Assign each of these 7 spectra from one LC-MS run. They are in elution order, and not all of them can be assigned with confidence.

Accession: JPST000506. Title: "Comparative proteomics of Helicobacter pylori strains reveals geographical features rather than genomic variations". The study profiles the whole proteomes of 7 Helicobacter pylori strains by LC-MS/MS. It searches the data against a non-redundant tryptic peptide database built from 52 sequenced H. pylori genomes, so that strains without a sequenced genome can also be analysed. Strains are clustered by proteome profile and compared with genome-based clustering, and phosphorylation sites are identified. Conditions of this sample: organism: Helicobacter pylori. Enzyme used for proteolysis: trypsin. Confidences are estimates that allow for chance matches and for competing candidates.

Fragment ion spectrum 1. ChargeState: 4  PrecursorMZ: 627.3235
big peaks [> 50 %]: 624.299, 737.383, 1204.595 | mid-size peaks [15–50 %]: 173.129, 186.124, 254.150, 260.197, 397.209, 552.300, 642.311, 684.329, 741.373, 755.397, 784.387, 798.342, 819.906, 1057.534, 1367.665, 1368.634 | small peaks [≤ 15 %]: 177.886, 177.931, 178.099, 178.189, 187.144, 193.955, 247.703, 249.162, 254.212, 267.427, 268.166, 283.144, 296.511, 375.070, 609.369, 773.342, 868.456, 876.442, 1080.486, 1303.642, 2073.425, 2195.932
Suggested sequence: PAVESGTIIASIYFDFDKYEIK [almost certain]
Matched intensity: 59%
Order taken from the database: P1-V3, S5-T7, S11-I12, D15-K18, Y19-E20, I21-K22
Fragment assignments: 260.197 -> y2+, 552.300 -> y4+, 1057.534 -> y8+, 1204.595 -> y9+, 1367.665 -> y10+, 684.329 -> y10++, 784.387 -> y12++, 819.906 -> y13++, 876.442 -> y14++, 268.166 -> b3+, 397.209 -> b4+, 642.311 -> b7+, 755.397 -> b8+, 624.299 -> b7-H2O+, 737.383 -> b8-H2O+

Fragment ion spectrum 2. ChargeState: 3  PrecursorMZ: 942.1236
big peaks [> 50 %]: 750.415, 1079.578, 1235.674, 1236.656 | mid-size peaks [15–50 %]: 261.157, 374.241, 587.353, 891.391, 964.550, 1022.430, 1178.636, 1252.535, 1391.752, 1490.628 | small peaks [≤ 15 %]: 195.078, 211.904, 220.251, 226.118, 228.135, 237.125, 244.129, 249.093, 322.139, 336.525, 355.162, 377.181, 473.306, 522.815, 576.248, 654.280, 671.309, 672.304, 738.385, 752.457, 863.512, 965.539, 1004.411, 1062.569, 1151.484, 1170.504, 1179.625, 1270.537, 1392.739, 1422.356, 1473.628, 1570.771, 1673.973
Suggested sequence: VGTM[Oxidation]GNLSDMFTYGVGVDTLYNVINK [more likely than not]
Fragment assignments: 261.157 -> y2+, 374.241 -> y3+, 473.306 -> y4+, 587.353 -> y5+, 750.415 -> y6+, 863.512 -> y7+, 964.550 -> y8+, 1079.578 -> y9+, 1178.636 -> y10+, 1235.674 -> y11+, 1391.752 -> y13+, 576.248 -> b6+, 891.391 -> b9+, 1022.430 -> b10+, 1270.537 -> b12+, 1490.628 -> b14+, 244.129 -> y2-NH3+, 671.309 -> b7-H2O+, 672.304 -> b7-NH3+, 1004.411 -> b10-H2O+, 1151.484 -> b11-H2O+, 1252.535 -> b12-H2O+, 1473.628 -> b14-NH3+, 228.135 -> internal NL, 249.093 -> internal TM[Oxidation], 322.139 -> internal TYG, 377.181 -> internal YNV

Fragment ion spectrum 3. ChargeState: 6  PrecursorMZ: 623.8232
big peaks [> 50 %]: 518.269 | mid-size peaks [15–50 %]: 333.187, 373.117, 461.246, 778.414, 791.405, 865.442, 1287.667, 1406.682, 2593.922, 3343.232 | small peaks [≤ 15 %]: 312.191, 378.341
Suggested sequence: APALRPTQTSYVAEIGSGVEVFLPC[Carbamidomethyl]DLSFLGQASR as its M+1 isotope [about even]
Fragment assignments: 333.187 -> y3+, 461.246 -> y4+, 518.269 -> y5+, 778.414 -> y7+, 865.442 -> y8+, 791.405 -> b15-NH3++, 373.117 -> internal PC[Carbamidomethyl]D

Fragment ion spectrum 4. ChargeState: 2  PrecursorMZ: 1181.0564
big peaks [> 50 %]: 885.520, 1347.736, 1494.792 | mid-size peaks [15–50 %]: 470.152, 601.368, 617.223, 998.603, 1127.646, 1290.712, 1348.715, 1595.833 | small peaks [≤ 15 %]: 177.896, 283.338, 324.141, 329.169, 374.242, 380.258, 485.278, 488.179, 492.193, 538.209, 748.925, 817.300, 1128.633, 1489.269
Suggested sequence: EEDGGFMTFGYELGQVVQQVK [highly likely]
Matched intensity: 74%
Order taken from the database: E1-M7, G14-V16, V17-Q18, Q19-K21
Fragment assignments: 374.242 -> y3+, 601.368 -> y5+, 885.520 -> y8+, 998.603 -> y9+, 1127.646 -> y10+, 1290.712 -> y11+, 1347.736 -> y12+, 1494.792 -> y13+, 1595.833 -> y14+, 485.278 -> y4-NH3+, 470.152 -> b5-H2O+, 617.223 -> b6-H2O+

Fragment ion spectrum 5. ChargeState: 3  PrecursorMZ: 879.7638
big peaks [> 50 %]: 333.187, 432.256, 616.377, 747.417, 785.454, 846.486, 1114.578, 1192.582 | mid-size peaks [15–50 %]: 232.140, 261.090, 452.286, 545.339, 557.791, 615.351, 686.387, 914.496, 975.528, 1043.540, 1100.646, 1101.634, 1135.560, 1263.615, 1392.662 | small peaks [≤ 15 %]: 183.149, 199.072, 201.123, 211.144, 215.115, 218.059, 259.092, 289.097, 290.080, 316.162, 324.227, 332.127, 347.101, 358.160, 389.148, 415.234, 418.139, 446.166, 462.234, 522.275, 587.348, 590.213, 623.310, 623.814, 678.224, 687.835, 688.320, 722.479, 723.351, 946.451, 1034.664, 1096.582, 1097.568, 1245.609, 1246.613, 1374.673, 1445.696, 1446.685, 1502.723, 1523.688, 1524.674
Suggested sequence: PLIQYAVEEAMEAGC[Carbamidomethyl]EVMAIVTGR [almost certain]
Matched intensity: 89%
Order taken from the database: P1-L2, G23-R24
Fragment assignments: 232.140 -> y2+, 333.187 -> y3+, 432.256 -> y4+, 545.339 -> y5+, 616.377 -> y6+, 747.417 -> y7+, 846.486 -> y8+, 975.528 -> y9+, 1135.560 -> y10+, 1192.582 -> y11+, 1263.615 -> y12+, 1392.662 -> y13+, 1523.688 -> y14+, 211.144 -> b2+, 324.227 -> b3+, 452.286 -> b4+, 615.351 -> b5+, 686.387 -> b6+, 785.454 -> b7+, 914.496 -> b8+, 1043.540 -> b9+, 1114.578 -> b10+, 1245.609 -> b11+, 1445.696 -> b13+, 1502.723 -> b14+, 215.115 -> y2-NH3+, 316.162 -> y3-NH3+, 415.234 -> y4-NH3+, 623.310 -> y12-H2O++, 687.835 -> y13-H2O++, 688.320 -> y13-NH3++, 183.149 -> a2+, 201.123 -> internal VT, 218.059 -> internal GC[Carbamidomethyl], 259.092 -> internal EE, 261.090 -> internal ME, 289.097 -> internal AGC[Carbamidomethyl], 290.080 -> internal C[Carbamidomethyl]E, 332.127 -> internal EAM, 347.101 -> internal GC[Carbamidomethyl]E, 358.160 -> internal VEE, 389.148 -> internal C[Carbamidomethyl]EV, 418.139 -> internal EAGC[Carbamidomethyl], 446.166 -> internal GC[Carbamidomethyl]EV, 462.234 -> internal QYAV, 623.814 -> y12-H2O++ 13C, 1246.613 -> b11+ 13C

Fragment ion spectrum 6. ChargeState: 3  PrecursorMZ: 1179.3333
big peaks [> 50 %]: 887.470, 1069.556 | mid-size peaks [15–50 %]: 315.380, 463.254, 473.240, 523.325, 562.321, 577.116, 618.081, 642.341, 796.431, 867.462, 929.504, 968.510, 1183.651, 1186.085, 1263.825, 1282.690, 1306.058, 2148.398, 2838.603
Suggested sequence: KVESMNVVPFIDIMLVLLVIVLTTASFVQTSK as its M+1 isotope [about even]
Fragment assignments: 463.254 -> y4+, 562.321 -> y5+, 796.431 -> y7+, 867.462 -> y8+, 968.510 -> y9+, 1069.556 -> y10+, 887.470 -> b8+, 473.240 -> internal PFID

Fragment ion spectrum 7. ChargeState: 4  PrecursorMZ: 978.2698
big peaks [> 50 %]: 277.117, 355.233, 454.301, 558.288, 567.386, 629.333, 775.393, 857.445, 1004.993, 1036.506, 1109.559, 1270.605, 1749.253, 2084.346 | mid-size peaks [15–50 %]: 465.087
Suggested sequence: IIQVLGPVVDVEFESYLPAIFEALDINFEVNGTQK as its M+3 isotope [about even]
Fragment assignments: 775.393 -> y7+, 1036.506 -> y9+, 355.233 -> b3+, 454.301 -> b4+, 567.386 -> b5+, 277.117 -> internal EF, 558.288 -> internal PAIFE